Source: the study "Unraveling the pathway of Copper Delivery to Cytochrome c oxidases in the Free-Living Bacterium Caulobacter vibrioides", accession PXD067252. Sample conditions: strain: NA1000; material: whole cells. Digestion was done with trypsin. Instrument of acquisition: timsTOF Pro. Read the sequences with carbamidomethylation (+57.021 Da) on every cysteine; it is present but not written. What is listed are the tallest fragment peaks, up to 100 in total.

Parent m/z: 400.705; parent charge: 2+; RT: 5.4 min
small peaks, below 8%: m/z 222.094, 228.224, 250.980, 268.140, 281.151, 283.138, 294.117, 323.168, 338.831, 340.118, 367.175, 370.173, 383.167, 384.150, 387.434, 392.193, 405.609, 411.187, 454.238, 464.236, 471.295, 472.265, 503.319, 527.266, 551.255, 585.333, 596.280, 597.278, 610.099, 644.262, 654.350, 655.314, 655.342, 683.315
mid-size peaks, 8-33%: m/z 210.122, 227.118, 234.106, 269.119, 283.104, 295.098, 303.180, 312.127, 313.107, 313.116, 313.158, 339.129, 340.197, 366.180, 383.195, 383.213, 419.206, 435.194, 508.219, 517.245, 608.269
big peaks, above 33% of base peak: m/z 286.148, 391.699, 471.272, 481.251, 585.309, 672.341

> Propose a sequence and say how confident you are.
QSNAPQR
Assignment confidence: confident

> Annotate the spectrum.
303.180 is y_2, 471.272 is y_4, 585.309 is y_5, 672.341 is y_6, 286.148 is y_2-NH3, 454.238 is y_4-NH3, 655.314 is y_6-NH3, 312.127 is b_3-H2O, 313.116 is b_3-NH3, 383.167 is b_4-H2O, 384.150 is b_4-NH3, 608.269 is b_6-H2O, 391.699 is precursor-H2O^2, 392.193 is precursor-NH3^2, 283.138 is int NAP, 370.173 is int SNAP

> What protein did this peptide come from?
Chaperone protein DnaJ (dnaJ, P22305), residues 111 to 117.

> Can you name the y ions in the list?
y2, y4, y5 and y6.

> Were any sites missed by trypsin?
None present.

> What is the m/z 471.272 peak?
It is y_4 at m/z 471.272: the last 4 residues (APQR), charge 1+.